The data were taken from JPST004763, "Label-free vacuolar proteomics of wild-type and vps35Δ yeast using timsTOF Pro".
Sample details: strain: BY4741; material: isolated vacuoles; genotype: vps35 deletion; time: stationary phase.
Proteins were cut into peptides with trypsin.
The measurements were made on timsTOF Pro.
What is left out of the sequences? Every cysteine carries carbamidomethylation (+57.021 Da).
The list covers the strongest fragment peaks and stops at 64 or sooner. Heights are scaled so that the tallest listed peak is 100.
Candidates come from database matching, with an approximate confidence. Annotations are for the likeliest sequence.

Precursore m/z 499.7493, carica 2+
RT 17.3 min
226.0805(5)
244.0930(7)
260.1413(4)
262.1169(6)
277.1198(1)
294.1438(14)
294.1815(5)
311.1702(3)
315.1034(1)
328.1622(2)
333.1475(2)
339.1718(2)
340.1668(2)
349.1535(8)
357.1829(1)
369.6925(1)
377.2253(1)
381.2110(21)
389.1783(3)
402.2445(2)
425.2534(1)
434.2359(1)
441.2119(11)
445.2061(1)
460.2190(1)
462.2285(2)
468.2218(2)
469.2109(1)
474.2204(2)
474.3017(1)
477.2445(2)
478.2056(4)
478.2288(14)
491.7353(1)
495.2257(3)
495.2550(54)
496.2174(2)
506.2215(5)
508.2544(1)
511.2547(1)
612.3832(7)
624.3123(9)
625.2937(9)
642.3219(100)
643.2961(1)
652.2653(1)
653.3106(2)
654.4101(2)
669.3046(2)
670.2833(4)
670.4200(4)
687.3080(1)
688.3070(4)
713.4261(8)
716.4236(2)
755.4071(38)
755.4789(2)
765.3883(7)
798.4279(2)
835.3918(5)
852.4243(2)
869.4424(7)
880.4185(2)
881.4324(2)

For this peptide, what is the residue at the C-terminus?
K, that is, lysine.

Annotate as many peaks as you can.
294.1815 (y2) | 381.2110 (y3) | 495.2550 (y4) | 642.3219 (y5) | 755.4071 (y6) | 869.4424 (y7) | 244.0930 (b2) | 357.1829 (b3) | 477.2445 (y4-H2O) | 478.2288 (y4-NH3) | 624.3123 (y5-H2O) | 625.2937 (y5-NH3) | 369.6925 (y6-NH3++) | 852.4243 (y7-NH3) | 226.0805 (b2-H2O) | 339.1718 (b3-H2O) | 687.3080 (b6-H2O) | 262.1169 (int. FN) | 496.2174 (int. FNSF)

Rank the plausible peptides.
ENIFNSFK (confidence 0.99)

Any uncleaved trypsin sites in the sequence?
None.

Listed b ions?
b2 and b3.